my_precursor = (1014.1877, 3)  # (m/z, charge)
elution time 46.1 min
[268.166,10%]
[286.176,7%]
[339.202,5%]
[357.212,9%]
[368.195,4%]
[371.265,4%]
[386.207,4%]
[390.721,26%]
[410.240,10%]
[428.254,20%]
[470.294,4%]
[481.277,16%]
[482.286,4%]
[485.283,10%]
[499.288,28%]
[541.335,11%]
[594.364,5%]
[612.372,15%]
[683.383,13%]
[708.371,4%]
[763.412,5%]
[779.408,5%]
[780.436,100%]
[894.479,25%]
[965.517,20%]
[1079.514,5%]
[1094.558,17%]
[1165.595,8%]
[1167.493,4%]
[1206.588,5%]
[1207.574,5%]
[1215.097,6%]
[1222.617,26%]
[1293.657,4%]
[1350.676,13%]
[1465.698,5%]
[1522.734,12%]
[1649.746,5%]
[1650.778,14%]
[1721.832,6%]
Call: ITAIAAAPASIGGPGAAGAGDGAGAEANPPTGPGVR (confidence 0.98)
Modified residues: none
Chemical formula: C129H210N40O45
Precursor error: +1.3 ppm
Interpreted peaks: b_3-H2O+ at 268.17 | b_3+ at 286.18 | int(TAIA) at 357.21 | y_8++ at 390.72 | b_5+ at 470.29 | y_5+ at 485.28 | b_6+ at 541.34 | b_7-H2O+ at 594.36 | b_7+ at 612.37 | y_7+ at 683.38 | y_8-NH3+ at 763.41 | y_8+ at 780.44 | y_9+ at 894.48 | y_10+ at 965.52 | y_11+ at 1094.56 | y_12+ at 1165.60 | y_29-NH3++ at 1206.59 | y_29++ at 1215.10 | y_13+ at 1222.62 | y_14+ at 1293.66 | y_15+ at 1350.68 | y_16+ at 1465.70 | y_17+ at 1522.73 | y_19+ at 1650.78 | y_20+ at 1721.83

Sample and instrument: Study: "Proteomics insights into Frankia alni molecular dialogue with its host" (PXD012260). Sample organism: Frankia alni ACN14a. Experimental condition: strain: ACN14a. Protease for the digest: trypsin. The experiment used Q Exactive as its mass spectrometer.